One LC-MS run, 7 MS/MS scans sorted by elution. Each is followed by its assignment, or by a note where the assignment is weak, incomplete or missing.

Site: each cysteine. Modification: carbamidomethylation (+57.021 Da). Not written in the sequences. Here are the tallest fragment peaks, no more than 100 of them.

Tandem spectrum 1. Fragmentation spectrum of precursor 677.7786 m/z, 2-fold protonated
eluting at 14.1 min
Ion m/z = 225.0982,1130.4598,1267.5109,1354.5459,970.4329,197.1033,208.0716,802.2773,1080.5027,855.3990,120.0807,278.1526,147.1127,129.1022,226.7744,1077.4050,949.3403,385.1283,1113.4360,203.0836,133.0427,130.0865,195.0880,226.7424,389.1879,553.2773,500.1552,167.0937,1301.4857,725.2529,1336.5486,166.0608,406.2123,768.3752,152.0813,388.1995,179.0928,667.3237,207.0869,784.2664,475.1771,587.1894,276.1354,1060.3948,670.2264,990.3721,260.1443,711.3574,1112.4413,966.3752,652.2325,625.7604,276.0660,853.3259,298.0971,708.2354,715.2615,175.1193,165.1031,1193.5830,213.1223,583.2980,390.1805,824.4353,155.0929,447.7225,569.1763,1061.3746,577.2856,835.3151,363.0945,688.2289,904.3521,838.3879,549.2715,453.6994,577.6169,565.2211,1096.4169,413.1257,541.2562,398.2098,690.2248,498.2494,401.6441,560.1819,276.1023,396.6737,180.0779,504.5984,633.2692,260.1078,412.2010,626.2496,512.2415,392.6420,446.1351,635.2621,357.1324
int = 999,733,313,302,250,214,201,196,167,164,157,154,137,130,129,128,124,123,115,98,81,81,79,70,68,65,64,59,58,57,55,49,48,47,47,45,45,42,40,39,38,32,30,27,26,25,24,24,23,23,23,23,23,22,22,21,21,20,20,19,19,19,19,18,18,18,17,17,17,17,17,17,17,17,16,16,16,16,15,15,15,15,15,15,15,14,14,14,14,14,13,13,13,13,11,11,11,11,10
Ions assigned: Imm-F 120.08, y1-H2O 129.10, y1-NH3 130.09, Imm-C(cam) 133.04, y1 147.11, a2 197.10, b2-H2O 207.09, b2 225.10, internal-QM 260.11, y2-H2O 260.14, internal-CD 276.07, internal-FQ 276.14, y2 278.15, internal-HC 298.10, a3 357.13, internal-CDS 363.09, b3 385.13, y3-H2O 388.20, y3-NH3 389.19, b7-H2O^2 392.64, b7^2 401.64, y3 406.21, internal-HCD 413.13, b8^2 475.18, b4 500.16, y4 553.28, b5-H2O 569.18, b5 587.19, y5 667.32, b6-H2O 670.23, b6 688.23, y6 768.38, b7-H2O 784.27, b7 802.28, y7 855.40, b8 949.34, y8 970.43, b9 1077.41, y9-H2O 1112.44, y9-NH3 1113.44, y9 1130.46, y10 1267.51, p 1354.55
Peptide: SHCDSTNFQMK
Match confidence: 99%
Monoisotopic mass: 1353.5442 Da; Precursor error: -1.1 ppm; Explained intensity: 74%; Backbone bonds with an ion: 10 of 10; Observed mass: 1353.543 Da; Cleavage: one end was not made by the enzyme

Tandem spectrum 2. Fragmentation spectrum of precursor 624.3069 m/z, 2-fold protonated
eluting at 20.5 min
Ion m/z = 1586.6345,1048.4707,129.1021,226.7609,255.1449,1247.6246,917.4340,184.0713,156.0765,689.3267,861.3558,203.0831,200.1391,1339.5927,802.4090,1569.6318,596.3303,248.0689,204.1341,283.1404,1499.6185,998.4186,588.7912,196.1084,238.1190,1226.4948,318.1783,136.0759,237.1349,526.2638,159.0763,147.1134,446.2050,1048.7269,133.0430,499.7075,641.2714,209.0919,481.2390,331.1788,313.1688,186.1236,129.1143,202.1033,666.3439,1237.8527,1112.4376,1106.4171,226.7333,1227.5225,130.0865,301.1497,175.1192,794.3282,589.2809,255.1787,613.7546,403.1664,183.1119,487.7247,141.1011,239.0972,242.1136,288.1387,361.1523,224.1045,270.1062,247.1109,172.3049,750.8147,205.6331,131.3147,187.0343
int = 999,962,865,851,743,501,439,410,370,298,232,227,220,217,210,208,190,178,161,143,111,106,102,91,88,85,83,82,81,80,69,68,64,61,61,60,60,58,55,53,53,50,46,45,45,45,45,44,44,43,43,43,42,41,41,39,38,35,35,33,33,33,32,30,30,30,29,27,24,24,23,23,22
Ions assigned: Imm-R 129.11, Imm-Y 136.08, y1 175.12, b2-NH3 183.11, b2 200.14, b3-H2O 313.17, b3 331.18, b4 446.21, y4 526.26, y9^2 588.79, y5 689.33, y6 802.41, y7 917.43, y8 1048.47
Peptide: AKMDIYTYSR
Match confidence: 99%
Monoisotopic mass: 1246.6016 Da; Precursor error: -1.9 ppm; Explained intensity: 24%; Backbone bonds with an ion: 7 of 9; Observed mass: 1246.599 Da; Cleavage: one end was not made by the enzyme

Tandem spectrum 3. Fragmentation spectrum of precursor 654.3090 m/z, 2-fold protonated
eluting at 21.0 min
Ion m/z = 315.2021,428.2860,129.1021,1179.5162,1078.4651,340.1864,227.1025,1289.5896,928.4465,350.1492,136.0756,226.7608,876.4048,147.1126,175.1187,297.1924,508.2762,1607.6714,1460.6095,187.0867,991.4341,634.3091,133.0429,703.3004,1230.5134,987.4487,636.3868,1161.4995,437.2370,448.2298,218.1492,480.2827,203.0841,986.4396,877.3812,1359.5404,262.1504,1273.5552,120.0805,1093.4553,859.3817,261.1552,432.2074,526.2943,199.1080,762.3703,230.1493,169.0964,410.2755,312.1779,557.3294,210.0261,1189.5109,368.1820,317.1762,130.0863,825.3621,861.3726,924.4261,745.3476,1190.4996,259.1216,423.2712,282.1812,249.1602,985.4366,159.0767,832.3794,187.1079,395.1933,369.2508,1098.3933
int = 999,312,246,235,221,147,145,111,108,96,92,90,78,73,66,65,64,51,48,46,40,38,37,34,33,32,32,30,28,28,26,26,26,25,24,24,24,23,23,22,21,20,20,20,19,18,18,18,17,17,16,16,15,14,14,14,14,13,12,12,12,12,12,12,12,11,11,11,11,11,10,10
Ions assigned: y1 175.12, b2-NH3 199.11, y2 262.15, b4 432.21, y3 448.23, y4 634.31, y5-NH3 745.35, y5 762.37, y6-NH3 859.38, y6 876.40, y7 991.43, y9-H2O 1161.50, y9 1179.52
Peptide: KSTDNQWWSR
Match confidence: 90%
Monoisotopic mass: 1306.6054 Da; Precursor error: -1.5 ppm; Explained intensity: 14%; Backbone bonds with an ion: 8 of 9; Observed mass: 1306.603 Da; Cleavage: one end was not made by the enzyme

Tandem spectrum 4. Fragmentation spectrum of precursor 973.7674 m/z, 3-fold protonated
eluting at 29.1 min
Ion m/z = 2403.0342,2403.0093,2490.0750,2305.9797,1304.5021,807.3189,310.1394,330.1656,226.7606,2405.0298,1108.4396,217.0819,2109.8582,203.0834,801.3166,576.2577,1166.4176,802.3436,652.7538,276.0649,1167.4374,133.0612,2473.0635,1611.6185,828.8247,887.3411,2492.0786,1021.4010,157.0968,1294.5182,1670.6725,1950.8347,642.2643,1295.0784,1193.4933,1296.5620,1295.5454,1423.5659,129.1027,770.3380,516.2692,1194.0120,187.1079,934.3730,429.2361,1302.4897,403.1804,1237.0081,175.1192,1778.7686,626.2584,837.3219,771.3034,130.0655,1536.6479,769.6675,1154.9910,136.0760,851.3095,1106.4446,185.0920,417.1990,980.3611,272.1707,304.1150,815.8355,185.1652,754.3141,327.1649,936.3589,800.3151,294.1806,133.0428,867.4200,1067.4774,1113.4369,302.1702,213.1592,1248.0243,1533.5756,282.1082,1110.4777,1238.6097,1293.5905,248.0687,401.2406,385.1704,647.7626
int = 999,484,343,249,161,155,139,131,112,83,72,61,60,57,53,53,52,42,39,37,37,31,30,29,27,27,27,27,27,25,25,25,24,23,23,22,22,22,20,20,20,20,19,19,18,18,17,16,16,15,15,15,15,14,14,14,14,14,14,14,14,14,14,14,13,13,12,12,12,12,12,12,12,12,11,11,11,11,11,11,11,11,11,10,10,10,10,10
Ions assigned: Imm-C(cam) 133.04, internal-SP-CO 157.10, y1 175.12, internal-SP 185.09, internal-IV-CO 185.17, internal-VS 187.11, internal-IV 213.16, b2 217.08, internal-CD-CO 248.07, y2 272.17, internal-CD 276.06, internal-PPV 294.18, a3 302.17, b3 330.17, a4 401.24, b4 429.24, b5 516.27, y5 576.26, y11^2 647.76, y7 851.31, y8 980.36, y10 1166.42, y21-NH3^2 1193.49, y22-NH3^2 1237.01, y11 1294.52, y23^2 1295.08, y12 1423.57, y13 1536.65, y15 1778.77, y18 2109.86, y20 2305.98, y21 2403.03, y22-NH3 2473.06, y22 2490.08
Peptide: TDIVSPPVCGNELLEKGEECDCGSPR via the M+1 peak
Match confidence: 99%
Monoisotopic mass: 2917.2892 Da; Explained intensity: 53%; Backbone bonds with an ion: 16 of 25; Observed mass: 2918.280 Da (M+1 peak)

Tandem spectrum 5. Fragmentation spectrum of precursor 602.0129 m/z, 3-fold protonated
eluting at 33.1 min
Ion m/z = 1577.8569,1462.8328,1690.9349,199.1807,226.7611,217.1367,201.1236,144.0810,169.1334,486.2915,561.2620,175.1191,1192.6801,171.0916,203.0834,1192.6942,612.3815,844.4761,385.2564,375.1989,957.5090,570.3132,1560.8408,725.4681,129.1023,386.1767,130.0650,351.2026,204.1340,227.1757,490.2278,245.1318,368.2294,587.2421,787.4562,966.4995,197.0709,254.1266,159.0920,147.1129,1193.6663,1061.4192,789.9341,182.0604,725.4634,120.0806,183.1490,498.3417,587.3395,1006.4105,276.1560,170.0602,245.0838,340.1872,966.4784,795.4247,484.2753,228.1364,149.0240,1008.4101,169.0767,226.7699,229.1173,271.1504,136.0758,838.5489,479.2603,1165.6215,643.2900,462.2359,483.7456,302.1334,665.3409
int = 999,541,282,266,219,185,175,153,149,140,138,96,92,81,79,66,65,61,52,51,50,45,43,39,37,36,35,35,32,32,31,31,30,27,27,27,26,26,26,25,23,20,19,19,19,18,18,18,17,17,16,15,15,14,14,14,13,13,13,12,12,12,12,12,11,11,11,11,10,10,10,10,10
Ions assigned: y1 175.12, a2 199.18, internal-ID-CO 201.12, b2 227.18, internal-LN 228.14, internal-ID 229.12, internal-NR 271.15, y3-NH3 368.23, y3 385.26, internal-DNR 386.18, b8^2 483.75, y4 498.34, y5 612.38, y6 725.47, y7 838.55, b8 966.48, y10 1192.68, y12 1462.83, y13-NH3 1560.84, y13 1577.86, y14 1690.93
Peptide: LIDNRPPCILNIPLR
Match confidence: 99%
Monoisotopic mass: 1803.0189 Da; Precursor error: -1.1 ppm; Explained intensity: 57%; Backbone bonds with an ion: 10 of 14; Observed mass: 1803.017 Da; Cleavage: one end was not made by the enzyme

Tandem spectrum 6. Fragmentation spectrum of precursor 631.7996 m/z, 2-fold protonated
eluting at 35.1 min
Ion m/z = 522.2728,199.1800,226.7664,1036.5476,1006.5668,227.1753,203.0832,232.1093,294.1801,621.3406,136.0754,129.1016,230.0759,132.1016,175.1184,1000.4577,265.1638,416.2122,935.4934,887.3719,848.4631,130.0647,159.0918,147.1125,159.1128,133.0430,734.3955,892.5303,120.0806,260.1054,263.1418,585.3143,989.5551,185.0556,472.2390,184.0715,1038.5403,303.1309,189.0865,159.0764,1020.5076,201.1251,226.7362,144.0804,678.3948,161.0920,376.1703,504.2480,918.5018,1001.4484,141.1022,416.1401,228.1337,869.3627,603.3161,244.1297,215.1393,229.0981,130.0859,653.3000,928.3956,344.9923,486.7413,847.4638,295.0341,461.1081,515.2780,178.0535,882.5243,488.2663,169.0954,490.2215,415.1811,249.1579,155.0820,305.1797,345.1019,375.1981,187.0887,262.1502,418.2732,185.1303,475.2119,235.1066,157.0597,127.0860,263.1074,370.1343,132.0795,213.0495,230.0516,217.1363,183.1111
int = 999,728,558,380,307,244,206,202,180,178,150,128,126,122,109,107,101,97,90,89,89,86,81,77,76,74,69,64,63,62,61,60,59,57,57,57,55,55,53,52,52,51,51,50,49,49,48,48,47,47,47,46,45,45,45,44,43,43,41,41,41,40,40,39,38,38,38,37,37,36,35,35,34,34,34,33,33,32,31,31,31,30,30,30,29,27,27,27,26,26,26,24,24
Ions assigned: y1 132.10, b2-NH3 213.05, b2 230.08, y2 263.14, b3 345.10, b4 416.14, y7 847.46, b8-H2O 869.36, b8 887.37, y8 918.50, b9 1000.46
Peptide: NDDALDKDLML
Match confidence: 70%
Observed mass: 1261.585 Da

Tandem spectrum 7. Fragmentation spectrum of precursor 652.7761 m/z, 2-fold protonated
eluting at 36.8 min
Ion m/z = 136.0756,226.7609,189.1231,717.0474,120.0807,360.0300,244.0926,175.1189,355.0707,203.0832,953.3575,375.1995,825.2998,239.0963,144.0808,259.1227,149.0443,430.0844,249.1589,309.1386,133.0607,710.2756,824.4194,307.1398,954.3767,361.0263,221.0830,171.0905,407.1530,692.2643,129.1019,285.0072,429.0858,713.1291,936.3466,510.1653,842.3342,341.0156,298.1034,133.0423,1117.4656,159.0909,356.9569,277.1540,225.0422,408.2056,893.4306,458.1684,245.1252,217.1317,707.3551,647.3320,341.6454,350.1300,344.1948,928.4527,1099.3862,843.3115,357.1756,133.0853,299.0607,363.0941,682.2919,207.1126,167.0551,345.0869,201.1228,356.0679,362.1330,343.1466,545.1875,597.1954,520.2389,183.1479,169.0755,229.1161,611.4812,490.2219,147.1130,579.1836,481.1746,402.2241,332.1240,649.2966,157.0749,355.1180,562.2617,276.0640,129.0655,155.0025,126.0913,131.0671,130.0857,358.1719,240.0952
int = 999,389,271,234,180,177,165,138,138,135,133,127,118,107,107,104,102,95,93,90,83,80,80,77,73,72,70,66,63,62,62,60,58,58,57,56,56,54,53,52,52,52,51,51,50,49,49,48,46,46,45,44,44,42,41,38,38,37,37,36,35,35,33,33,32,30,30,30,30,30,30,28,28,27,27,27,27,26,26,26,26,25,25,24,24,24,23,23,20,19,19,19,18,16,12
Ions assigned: Imm-F 120.08, Imm-C(cam) 133.04, Imm-Y 136.08, y2 189.12, a2 207.11, b3-H2O 332.12, b3 350.13, internal-IDQ 357.18, internal-SDC 363.09, internal-DQY 407.15, b4 510.17, internal-IDQY 520.24, b5-H2O 579.18, b5 597.20, b6-H2O 692.26, b6 710.28, b7 825.30, b8-NH3 936.35, b8 953.36, b9-NH3 1099.39
Peptide: FSDCSIDQYLG
Match confidence: 99%
Monoisotopic mass: 1303.5391 Da; Precursor error: -1.1 ppm; Explained intensity: 34%; Backbone bonds with an ion: 7 of 10; Observed mass: 1303.538 Da; Cleavage: one end was not made by the enzyme

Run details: Venoms from five sympatric pit viper species (Bothrocophias hyoprora, Bothrops taeniatus, Bothrops bilineatus smaragdinus, Bothrops brazili, Bothrops atrox) collected in the wild in the Amazon rainforest were compared. The aim was to see whether venom composition relates to arboreal versus terrestrial habitat or to species dispersal. Venom gland transcriptomes served as the database for shotgun proteomics of venoms pooled per species, each injected three times. Sample details: material: venom (pooled per species); extract: in-solution tryptic digest (FASP); setting: wild-caught, Amazon rainforest. Protein cleavage by trypsin. Acquisition instrument: Orbitrap Exploris 480.